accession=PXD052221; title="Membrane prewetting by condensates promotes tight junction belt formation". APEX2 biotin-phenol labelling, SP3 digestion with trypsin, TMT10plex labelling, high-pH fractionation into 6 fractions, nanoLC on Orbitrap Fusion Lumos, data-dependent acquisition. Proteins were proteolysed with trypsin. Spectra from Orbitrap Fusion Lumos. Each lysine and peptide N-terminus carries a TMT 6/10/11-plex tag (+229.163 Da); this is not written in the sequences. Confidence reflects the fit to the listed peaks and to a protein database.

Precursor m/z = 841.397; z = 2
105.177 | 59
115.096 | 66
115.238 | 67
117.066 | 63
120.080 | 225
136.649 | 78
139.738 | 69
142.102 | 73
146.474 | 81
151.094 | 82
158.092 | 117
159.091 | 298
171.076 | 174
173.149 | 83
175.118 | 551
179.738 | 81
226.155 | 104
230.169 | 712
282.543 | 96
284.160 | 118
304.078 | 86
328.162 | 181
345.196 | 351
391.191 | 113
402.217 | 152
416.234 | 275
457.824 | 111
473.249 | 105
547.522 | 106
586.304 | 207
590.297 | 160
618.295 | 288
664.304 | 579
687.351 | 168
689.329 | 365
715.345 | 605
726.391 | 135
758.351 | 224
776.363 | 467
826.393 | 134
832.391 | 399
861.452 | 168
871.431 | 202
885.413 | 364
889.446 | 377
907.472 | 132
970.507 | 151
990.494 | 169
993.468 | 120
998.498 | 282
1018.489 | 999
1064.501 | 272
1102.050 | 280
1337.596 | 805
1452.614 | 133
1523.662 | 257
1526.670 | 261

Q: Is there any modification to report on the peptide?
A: No reportable modification.

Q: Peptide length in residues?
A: The peptide has 13 residues.

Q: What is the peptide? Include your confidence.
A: DGSEASLEWSSER
Confidence: high, 99%

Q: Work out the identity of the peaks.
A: 158.092 [y1-NH3], 159.091 [imm(W)], 175.118 [y1], 230.169 [cleaved tag], 345.196 [b1], 391.191 [y3], 402.217 [b2], 590.297 [a4], 618.295 [b4], 664.304 [y5], 689.329 [b5], 758.351 [b6-H2O], 776.363 [b6], 832.391 [p-H2O^2], 861.452 [a7], 871.431 [b7-H2O], 889.446 [b7], 990.494 [a8], 993.468 [y8], 1018.489 [b8], 1064.501 [y9], 1337.596 [y12]

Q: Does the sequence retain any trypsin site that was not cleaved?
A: Count: 0.

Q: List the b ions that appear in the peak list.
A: b1, b2, b4, b5, b6, b7 and b8.

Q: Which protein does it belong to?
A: Laminin subunit gamma-1 (LAMC1, A0A8C0M627), residues 531 to 543; the same sequence is also encoded elsewhere (other genes: 1).